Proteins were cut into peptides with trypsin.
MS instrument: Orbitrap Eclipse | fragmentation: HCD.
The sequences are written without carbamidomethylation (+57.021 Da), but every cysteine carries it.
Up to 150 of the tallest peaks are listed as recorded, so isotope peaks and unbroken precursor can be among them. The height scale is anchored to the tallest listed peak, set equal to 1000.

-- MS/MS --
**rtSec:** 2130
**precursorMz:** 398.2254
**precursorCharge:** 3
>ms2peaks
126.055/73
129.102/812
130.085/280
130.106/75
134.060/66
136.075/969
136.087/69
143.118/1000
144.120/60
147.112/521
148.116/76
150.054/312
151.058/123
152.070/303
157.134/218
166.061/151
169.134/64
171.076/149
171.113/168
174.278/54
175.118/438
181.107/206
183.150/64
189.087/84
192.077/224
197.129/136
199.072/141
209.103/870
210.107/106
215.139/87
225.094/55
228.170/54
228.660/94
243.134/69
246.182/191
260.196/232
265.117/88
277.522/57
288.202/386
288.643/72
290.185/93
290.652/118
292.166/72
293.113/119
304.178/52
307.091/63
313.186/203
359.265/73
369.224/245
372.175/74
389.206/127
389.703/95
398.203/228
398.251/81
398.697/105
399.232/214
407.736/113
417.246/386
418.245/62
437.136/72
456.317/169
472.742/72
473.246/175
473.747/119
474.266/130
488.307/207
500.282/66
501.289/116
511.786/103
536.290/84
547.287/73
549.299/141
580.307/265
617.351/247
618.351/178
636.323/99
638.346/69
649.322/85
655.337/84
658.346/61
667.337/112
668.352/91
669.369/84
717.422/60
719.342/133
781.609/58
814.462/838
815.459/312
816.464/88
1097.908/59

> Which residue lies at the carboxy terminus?
Lysine, written K.

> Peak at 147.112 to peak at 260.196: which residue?
gap=113.084; residue=leucine or isoleucine (L/I); residue mass=113.084

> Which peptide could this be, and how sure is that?
GLAHPSSSPVLK (prob. 0.99)

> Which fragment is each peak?
y(1)-18 129.10
y(1)-17 130.09
y(1)-18 isotope 130.11
a(2) 143.12
a(2) isotope 144.12
y(1) 147.11
y(1) isotope 148.12
b(2) 171.11
y(4)^2 228.66
y(2) 260.20
y(3) 359.27
y(8)^2 407.74
y(4) 456.32
y(10)^2 511.79
y(7) 717.42
b(8)-18 719.34
y(8) 814.46
y(8) isotope 815.46
y(8) 2nd isotope 816.46

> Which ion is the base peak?
m/z: 143.118 | Ion: a(2) | Description: the first 2 residues (GL), charge 1+, minus CO